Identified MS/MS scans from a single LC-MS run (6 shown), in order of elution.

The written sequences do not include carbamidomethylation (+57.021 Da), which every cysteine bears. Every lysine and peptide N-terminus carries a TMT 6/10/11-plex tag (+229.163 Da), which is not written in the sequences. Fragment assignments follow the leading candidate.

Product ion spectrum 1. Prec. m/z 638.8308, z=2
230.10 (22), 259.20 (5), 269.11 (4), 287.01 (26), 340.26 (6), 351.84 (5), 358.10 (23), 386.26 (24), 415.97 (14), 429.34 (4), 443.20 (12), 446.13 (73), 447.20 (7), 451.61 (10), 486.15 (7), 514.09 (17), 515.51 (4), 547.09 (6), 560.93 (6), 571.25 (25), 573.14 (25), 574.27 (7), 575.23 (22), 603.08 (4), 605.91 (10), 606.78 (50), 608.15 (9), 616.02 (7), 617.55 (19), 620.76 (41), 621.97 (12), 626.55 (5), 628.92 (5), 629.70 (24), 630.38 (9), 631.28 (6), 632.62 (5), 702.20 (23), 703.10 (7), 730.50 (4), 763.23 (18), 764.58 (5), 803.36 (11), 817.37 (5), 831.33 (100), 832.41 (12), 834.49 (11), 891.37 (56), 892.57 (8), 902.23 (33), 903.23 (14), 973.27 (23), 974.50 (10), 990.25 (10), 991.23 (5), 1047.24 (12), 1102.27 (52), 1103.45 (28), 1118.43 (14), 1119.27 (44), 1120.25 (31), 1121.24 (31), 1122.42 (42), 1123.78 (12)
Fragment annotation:
m/z 259.20: a1
m/z 287.01: b1
m/z 358.10: a2 or y3-NH3
m/z 386.26: b2
m/z 443.20: b3
m/z 446.13: y4
m/z 447.20: y4 M+1
m/z 486.15: a4
m/z 514.09: b4
m/z 571.25: b5
m/z 575.23: y5
m/z 629.70: precursor-H2O++
m/z 702.20: b6
m/z 703.10: b6 M+1
m/z 763.23: y7
m/z 803.36: a7
m/z 817.37: y8-NH3
m/z 831.33: b7
m/z 832.41: b7 M+1
m/z 834.49: y8
m/z 891.37: y9
m/z 892.57: y9 M+1
m/z 902.23: b8
m/z 903.23: b8 M+1
m/z 973.27: b9 or y10-NH3
m/z 990.25: y10
m/z 991.23: y10 M+1
m/z 1102.27: b10
m/z 1103.45: b10 M+1
Proposed peptide: GVGAGMEAAER
Certainty: almost certain, 99%
Matched intensity: 57%
Cleavages seen: 9 of 10
From protein: Huntingtin-interacting protein 1 (Hip1, Q8VD75)
Species: Mus musculus

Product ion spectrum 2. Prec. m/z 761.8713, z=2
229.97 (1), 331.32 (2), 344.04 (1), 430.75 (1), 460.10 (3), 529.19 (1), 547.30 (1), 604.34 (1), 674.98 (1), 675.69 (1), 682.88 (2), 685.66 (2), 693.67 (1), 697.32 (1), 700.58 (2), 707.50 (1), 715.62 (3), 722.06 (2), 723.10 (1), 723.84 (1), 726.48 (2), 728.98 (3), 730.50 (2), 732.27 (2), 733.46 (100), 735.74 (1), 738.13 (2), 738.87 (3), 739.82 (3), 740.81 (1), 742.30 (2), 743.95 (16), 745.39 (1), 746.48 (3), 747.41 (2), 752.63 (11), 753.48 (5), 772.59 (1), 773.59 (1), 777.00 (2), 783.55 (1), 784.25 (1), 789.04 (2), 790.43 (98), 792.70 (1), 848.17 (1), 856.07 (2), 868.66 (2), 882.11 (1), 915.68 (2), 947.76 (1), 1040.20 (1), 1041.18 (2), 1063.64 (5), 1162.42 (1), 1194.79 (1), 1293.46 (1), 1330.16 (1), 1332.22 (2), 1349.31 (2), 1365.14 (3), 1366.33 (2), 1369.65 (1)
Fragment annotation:
m/z 460.10: b2
m/z 715.62: y6-H2O
m/z 733.46: y6
m/z 752.63: precursor-H2O++
m/z 790.43: b5
m/z 1063.64: y9
Proposed peptide: TESQDPTSSWR
Certainty: almost certain, 99%
Matched intensity: 67%
Cleavages seen: 2 of 10

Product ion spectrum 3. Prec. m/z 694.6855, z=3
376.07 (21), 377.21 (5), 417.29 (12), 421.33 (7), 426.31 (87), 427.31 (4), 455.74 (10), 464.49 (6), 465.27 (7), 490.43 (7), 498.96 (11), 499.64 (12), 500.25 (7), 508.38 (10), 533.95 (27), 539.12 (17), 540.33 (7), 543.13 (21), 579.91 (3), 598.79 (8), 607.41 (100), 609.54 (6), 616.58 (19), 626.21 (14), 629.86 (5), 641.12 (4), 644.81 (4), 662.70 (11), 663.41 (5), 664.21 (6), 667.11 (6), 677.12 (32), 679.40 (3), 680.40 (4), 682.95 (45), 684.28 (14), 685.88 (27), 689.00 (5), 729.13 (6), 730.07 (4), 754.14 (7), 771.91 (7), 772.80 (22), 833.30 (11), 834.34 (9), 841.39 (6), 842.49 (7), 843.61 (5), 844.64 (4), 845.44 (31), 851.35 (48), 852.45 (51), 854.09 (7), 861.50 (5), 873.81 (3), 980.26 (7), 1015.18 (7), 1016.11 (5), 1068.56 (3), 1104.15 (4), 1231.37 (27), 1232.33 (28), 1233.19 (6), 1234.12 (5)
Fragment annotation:
m/z 376.07: y1
m/z 377.21: y1 M+1
m/z 426.31: y6++
m/z 508.38: b8++
m/z 533.95: y8++
m/z 539.12: y2
m/z 543.13: b9-H2O++ or b9-NH3++
m/z 607.41: b10-H2O++
m/z 616.58: b10++
m/z 626.21: y3
m/z 641.12: b4
m/z 772.80: b14++
m/z 833.30: y6-H2O
m/z 841.39: b6
m/z 851.35: y6
m/z 980.26: y7
m/z 1231.37: b10
Proposed peptide: NPAEEASSSEPAGSYK
Certainty: almost certain, 99%
Matched intensity: 48%
Cleavages seen: 8 of 15
From protein: Rho guanine nucleotide exchange factor 11 (Arhgef11, Q68FM7)
Species: Mus musculus

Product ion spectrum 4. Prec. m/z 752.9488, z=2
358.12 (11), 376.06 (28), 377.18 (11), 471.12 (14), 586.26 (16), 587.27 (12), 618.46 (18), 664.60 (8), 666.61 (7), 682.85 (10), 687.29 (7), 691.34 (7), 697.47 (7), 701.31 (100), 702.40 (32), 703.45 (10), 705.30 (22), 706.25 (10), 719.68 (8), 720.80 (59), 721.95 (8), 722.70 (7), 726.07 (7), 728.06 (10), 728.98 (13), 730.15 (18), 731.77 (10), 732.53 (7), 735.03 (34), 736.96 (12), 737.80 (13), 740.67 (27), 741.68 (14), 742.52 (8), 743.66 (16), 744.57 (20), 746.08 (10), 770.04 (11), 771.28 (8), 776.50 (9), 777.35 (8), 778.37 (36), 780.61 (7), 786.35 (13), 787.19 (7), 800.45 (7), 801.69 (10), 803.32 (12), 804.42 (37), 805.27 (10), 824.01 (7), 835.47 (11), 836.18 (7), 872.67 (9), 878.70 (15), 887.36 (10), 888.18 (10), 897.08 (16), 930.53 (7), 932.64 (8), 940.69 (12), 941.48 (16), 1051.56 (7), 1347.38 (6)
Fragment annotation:
m/z 358.12: b2
m/z 376.06: y1
m/z 471.12: b3
m/z 586.26: y5-H2O
m/z 618.46: b4
m/z 687.29: b5-H2O
m/z 701.31: y6
m/z 702.40: y6 M+1
m/z 705.30: b5
m/z 706.25: b5 M+1
m/z 743.66: precursor-H2O++
m/z 786.35: b6-H2O
m/z 787.19: b6-H2O M+1
m/z 800.45: y7
m/z 804.42: b6
m/z 805.27: b6 M+1
m/z 887.36: y8
m/z 930.53: a8
Proposed peptide: GALFSVPGGGGK
Certainty: almost certain, 99%
Matched intensity: 38%
Cleavages seen: 6 of 11
From protein: Ubiquitin carboxyl-terminal hydrolase 13 (Usp13, Q5BKP2)
Species: Mus musculus

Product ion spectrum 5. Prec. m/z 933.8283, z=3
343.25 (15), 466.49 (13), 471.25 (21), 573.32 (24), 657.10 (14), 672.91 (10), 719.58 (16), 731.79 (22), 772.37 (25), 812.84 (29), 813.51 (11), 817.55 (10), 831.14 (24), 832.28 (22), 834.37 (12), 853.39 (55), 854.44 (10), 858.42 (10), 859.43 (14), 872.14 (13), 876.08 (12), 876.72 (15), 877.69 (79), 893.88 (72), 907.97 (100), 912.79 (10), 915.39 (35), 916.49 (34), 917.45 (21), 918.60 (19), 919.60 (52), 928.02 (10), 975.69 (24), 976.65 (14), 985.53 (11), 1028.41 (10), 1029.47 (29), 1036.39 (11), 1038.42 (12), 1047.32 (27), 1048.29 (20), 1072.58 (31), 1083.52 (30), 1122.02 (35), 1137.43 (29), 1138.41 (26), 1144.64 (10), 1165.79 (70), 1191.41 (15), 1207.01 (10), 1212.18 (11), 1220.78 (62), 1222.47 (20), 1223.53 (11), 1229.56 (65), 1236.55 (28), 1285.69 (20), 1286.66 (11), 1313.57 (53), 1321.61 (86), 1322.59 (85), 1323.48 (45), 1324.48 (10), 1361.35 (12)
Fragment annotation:
m/z 343.25: b1
m/z 471.25: b2
m/z 672.91: y13++
m/z 817.55: b5
m/z 858.42: y8-NH3
m/z 928.02: precursor-H2O+++
m/z 1029.47: b7-H2O
m/z 1122.02: y21++
m/z 1144.64: y11
m/z 1191.41: b9
m/z 1229.56: y23++
m/z 1236.55: b21++
m/z 1313.57: b23++
Proposed peptide: LQSVCTEGSYTAEVLGPPRPVPGR
Certainty: almost certain, 99%
Matched intensity: 18%
Cleavages seen: 9 of 23
From protein: Protein ELFN1 (Elfn1, Q8C8T7)
Species: Mus musculus

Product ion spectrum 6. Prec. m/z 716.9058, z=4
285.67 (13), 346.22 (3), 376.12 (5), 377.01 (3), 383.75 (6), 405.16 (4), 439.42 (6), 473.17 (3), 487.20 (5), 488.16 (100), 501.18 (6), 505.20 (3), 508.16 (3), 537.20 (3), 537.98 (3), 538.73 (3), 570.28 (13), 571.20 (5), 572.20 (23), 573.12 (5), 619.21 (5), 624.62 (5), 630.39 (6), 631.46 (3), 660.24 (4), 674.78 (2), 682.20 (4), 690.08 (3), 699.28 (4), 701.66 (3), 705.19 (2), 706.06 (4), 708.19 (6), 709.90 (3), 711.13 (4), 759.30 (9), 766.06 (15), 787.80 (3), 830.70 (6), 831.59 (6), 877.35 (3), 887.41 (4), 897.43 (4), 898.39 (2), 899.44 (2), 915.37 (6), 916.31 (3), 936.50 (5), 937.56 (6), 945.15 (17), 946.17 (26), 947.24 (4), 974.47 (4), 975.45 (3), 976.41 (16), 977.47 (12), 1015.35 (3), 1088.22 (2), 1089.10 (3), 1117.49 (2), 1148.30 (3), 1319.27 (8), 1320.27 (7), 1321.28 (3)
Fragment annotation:
m/z 285.67: y3++
m/z 376.12: y1
m/z 488.16: y7++
m/z 501.18: b3
m/z 570.28: y3
m/z 571.20: y3 M+1
m/z 572.20: b4
m/z 573.12: b4 M+1
m/z 674.78: y11++
m/z 759.30: b14++
m/z 877.35: y6
m/z 945.15: y17++
m/z 946.17: b18++
m/z 974.47: y7
m/z 976.41: b8
m/z 977.47: b8 M+1
Proposed peptide: TAVAPPPLPGANNSGSETPPPLPPK
Certainty: highly likely, 90%
Matched intensity: 56%
Cleavages seen: 8 of 24
From protein: WAS/WASL-interacting protein family member 3 (Wipf3, P0C7L0)
Species: Mus musculus

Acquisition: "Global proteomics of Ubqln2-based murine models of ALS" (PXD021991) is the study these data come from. Species in the dataset: Homo sapiens and Mus musculus. Urea lysis, reduction/alkylation, methanol-chloroform precipitation, LysC/trypsin digestion, TMT10-plex labelling, basic-pH reversed-phase fractionation (12 fractions), nanoLC C18 with SPS-MS3 on an Orbitrap Fusion. Recorded for this sample: material: hippocampus; tmt channels: Ubqln2 knockout and wild type littermates mixed; method: TMT10-plex SPS-MS3, Orbitrap Fusion; fraction: 8. The proteins had been digested by trypsin. Precursors were fragmented using CID. The fragment scans are low resolution (about ±0.5 m/z).